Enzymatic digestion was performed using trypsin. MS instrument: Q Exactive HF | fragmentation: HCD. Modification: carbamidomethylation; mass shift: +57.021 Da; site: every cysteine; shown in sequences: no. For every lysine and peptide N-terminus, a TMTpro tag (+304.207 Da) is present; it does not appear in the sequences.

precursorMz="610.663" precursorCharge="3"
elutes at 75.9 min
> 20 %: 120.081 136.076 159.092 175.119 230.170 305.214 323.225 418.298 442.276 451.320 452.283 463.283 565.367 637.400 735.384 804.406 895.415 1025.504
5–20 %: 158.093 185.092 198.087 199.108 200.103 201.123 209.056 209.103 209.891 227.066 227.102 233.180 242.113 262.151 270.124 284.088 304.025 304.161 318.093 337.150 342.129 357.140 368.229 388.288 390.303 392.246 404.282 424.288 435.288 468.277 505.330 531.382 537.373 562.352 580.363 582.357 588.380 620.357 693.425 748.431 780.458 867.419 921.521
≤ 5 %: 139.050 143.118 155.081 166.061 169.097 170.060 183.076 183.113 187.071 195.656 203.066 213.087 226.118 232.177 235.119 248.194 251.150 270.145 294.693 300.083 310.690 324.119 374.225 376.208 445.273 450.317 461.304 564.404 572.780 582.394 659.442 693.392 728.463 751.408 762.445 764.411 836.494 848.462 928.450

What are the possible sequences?
ISDDCVAQWK
Reliability: confident

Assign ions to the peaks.
451.320 -> y1+ | 418.298 -> b1+ | 305.214 -> intact tag | 735.384 -> b4+ | 895.415 -> b5+ | 637.400 -> y2+ | 159.092 -> imm W | 620.357 -> b3+ | 390.303 -> a1+ | 505.330 -> b2+ | 867.419 -> a5+ | 748.431 -> y3-NH3+ | 318.093 -> int SDD | 310.690 -> y2-NH3++ | 836.494 -> y4+ | 300.083 -> int SDD-H2O

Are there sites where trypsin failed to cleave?
It has none.

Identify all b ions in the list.
b1, b2, b3, b4 and b5.

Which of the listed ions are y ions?
y1, y2 and y4.